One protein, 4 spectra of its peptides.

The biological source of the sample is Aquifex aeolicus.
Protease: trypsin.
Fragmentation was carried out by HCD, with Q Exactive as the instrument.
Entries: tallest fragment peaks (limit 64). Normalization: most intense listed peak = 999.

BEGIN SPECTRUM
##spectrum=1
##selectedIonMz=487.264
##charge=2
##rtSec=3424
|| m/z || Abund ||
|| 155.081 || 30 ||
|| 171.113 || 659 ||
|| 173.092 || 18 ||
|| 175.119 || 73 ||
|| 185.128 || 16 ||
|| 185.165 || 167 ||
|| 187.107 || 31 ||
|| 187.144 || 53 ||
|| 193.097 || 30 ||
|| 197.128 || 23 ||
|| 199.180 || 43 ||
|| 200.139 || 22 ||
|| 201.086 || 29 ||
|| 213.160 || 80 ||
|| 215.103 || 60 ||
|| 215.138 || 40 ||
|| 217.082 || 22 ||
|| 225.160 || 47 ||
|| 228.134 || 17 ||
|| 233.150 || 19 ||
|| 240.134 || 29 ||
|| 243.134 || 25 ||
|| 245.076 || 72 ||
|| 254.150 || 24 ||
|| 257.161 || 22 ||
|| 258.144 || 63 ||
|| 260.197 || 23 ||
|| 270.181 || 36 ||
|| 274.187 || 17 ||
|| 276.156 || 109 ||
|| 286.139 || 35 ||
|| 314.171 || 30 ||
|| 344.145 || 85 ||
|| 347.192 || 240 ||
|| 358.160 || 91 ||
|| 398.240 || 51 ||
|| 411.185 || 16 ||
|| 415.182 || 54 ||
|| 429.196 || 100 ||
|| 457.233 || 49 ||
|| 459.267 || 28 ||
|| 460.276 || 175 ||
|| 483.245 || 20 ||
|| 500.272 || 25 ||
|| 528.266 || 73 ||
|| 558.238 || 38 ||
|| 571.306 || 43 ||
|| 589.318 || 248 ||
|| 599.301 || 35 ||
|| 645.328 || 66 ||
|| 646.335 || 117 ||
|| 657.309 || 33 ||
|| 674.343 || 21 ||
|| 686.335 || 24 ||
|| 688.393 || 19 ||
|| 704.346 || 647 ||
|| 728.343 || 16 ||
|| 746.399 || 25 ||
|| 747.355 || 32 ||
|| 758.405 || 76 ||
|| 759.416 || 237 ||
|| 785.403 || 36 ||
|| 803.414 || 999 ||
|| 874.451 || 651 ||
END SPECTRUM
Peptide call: VAVDELAEK
Estimated probability: 0.99
Also possible: n/a
Fragment matches: y2 at 276.16, y3 at 347.19, y4 at 460.28, y5 at 589.32, y6 at 704.35, y7 at 803.41, y8 at 874.45, b2 at 171.11, b3 at 270.18, y2-H2O at 258.14, y5-H2O at 571.31, y6-H2O at 686.34, y7-H2O at 785.40, internal AE-CO at 173.09, internal LA at 185.13, internal VD-CO at 187.11, internal AE at 201.09, internal VD at 215.10, internal EL-CO at 215.14, internal DE-CO at 217.08, internal EL at 243.13, internal DE at 245.08, internal AVD at 286.14, internal ELA at 314.17, internal VDE at 344.15, internal DEL at 358.16, internal AVDE at 415.18, internal DELA at 429.20, internal VDEL at 457.23

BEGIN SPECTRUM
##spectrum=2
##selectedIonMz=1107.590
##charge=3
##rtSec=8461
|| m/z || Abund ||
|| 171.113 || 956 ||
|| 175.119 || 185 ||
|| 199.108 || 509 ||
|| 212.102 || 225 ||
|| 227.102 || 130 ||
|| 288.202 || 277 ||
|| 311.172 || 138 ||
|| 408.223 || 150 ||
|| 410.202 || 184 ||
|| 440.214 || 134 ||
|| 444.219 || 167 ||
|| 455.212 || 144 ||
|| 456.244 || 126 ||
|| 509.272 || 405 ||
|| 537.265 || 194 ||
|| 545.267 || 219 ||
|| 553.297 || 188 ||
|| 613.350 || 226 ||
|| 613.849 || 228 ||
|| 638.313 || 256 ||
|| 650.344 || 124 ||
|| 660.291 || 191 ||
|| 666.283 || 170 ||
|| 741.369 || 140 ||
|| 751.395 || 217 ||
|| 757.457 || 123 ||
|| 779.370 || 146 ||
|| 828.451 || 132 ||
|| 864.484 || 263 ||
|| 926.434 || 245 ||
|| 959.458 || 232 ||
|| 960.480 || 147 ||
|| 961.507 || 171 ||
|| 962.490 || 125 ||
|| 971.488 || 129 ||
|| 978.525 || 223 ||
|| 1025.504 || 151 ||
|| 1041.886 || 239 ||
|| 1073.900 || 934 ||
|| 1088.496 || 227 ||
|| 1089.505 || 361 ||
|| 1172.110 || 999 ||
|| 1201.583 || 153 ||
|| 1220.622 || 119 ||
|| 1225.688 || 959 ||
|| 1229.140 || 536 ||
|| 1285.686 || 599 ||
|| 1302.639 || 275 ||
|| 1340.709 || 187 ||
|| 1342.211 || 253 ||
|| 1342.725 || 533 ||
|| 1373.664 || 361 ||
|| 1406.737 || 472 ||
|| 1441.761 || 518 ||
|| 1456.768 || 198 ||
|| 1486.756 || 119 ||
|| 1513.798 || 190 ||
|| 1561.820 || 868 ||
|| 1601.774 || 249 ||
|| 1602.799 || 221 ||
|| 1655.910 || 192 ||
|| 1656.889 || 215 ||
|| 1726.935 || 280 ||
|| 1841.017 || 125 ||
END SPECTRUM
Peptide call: TPPNVEILNPDQYIATITDPNKELNIEIR
Estimated probability: 0.90
Also possible: n/a
Fragment matches: y1 at 175.12, y2 at 288.20, y6 at 757.46, y10 at 1225.69, y10²⁺ at 613.35, y11 at 1340.71, y12 at 1441.76, y14²⁺ at 828.45, y15 at 1726.94, y20²⁺ at 1172.11, y21²⁺ at 1229.14, y22²⁺ at 1285.69, y23²⁺ at 1342.21, y24²⁺ at 1406.74, y27²⁺ at 1561.82, y28³⁺ at 1073.90, b2 at 199.11, b4 at 410.20, b5 at 509.27, b6 at 638.31, b7 at 751.40, b8 at 864.48, b9 at 978.53, y21-NH3²⁺ at 1220.62, b9-NH3 at 961.51, a2 at 171.11, internal PN at 212.10, internal PNV at 311.17, internal PPNV at 408.22, internal PNVE at 440.21, internal NVEI at 456.24, internal PPNVE at 537.27, internal PNVEI at 553.30, y10²⁺ 13C at 613.85

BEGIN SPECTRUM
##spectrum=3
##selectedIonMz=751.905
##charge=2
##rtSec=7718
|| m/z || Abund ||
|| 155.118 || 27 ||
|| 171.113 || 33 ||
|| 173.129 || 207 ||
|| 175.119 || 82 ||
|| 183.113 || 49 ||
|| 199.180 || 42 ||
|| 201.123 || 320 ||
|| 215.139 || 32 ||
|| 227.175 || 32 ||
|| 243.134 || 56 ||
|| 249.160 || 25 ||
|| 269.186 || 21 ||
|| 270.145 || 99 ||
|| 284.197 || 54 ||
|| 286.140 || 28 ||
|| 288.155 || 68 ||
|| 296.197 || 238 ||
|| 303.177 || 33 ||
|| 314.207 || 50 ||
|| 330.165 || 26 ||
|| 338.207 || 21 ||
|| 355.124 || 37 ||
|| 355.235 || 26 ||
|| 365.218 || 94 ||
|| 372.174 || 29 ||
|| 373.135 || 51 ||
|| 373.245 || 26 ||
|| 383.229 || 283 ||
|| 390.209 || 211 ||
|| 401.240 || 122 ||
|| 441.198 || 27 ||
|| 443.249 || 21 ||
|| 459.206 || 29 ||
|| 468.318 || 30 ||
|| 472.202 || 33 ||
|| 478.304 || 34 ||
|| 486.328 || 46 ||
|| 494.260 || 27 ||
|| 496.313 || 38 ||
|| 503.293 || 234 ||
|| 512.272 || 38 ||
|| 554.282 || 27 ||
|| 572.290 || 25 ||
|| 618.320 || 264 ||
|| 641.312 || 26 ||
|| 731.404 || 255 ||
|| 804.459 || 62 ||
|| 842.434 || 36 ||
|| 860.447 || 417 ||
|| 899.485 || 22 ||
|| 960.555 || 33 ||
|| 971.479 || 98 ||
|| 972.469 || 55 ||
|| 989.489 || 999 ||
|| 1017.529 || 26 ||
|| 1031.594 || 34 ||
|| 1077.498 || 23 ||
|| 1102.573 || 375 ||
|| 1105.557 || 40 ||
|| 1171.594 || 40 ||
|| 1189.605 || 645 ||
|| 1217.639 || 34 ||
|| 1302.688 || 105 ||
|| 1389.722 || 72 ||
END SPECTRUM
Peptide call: LSLSIEELDISQR
Estimated probability: 0.99
Also possible: n/a
Fragment matches: y1 at 175.12, y2 at 303.18, y3 at 390.21, y4 at 503.29, y5 at 618.32, y6 at 731.40, y7 at 860.45, y8 at 989.49, y9 at 1102.57, y10 at 1189.61, y11 at 1302.69, y12 at 1389.72, b2 at 201.12, b3 at 314.21, b4 at 401.24, y7-H2O at 842.43, y8-H2O at 971.48, y8-NH3 at 972.47, y10-H2O at 1171.59, b2-H2O at 183.11, b3-H2O at 296.20, b4-H2O at 383.23, b5-H2O at 496.31, a2 at 173.13, a4 at 373.25, internal IE-CO at 215.14, internal IE at 243.13, internal SLS-H2O at 270.15, internal SLS at 288.16, internal SIE at 330.17, internal IEE at 372.17, internal LSIE at 443.25, internal SIEE at 459.21

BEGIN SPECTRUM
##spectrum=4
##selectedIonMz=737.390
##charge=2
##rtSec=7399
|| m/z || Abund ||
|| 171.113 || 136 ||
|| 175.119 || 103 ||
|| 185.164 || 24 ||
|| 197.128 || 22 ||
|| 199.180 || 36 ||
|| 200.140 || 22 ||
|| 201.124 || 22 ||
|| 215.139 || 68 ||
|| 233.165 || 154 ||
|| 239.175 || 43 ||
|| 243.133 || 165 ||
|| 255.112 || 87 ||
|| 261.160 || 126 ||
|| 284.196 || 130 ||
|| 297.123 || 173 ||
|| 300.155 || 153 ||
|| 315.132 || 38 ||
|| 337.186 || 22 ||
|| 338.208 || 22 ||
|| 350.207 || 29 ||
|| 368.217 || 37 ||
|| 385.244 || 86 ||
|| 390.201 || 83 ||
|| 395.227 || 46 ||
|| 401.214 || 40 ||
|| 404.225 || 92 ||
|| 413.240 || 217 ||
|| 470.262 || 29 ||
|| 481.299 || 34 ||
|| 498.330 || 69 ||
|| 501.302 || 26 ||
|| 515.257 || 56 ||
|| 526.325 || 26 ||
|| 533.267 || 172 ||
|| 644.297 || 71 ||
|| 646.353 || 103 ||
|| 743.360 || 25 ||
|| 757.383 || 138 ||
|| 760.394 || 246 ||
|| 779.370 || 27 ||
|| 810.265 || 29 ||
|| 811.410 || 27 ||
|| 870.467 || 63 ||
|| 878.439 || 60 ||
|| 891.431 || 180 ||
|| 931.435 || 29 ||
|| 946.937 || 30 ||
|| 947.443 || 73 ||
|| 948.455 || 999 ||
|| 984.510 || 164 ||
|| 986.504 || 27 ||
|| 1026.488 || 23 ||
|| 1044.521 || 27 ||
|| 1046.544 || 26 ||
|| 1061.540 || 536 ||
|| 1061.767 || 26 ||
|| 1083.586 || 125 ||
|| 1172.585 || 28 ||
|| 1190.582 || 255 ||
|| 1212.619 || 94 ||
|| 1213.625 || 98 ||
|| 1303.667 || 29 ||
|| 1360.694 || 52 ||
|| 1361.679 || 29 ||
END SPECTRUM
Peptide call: LGLELGMNIETQR
Estimated probability: 0.99
Also possible: n/a
Fragment matches: y1 at 175.12, y3 at 404.23, y4 at 533.27, y5 at 646.35, y6 at 760.39, y7 at 891.43, y8 at 948.46, y9 at 1061.54, y10 at 1190.58, y11 at 1303.67, y12 at 1360.69, b2 at 171.11, b3 at 284.20, b4 at 413.24, b5 at 526.33, y4-H2O at 515.26, y6-NH3 at 743.36, y8-NH3 at 931.44, y9-NH3 at 1044.52, b4-H2O at 395.23, a4 at 385.24, a5 at 498.33, internal LE-CO at 215.14, internal LE at 243.13, internal GLE at 300.16

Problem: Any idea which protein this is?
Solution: DNA-directed RNA polymerase subunit alpha (rpoA, O66483).

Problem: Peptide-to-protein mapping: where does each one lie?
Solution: TPPNVEILNPDQYIATITDPNKELNIEIR (115-143), VAVDELAEK (239-247), LSLSIEELDISQR (248-260), LGLELGMNIETQR (305-317).

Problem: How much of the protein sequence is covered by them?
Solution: A total of 64 of 317 residues (20%).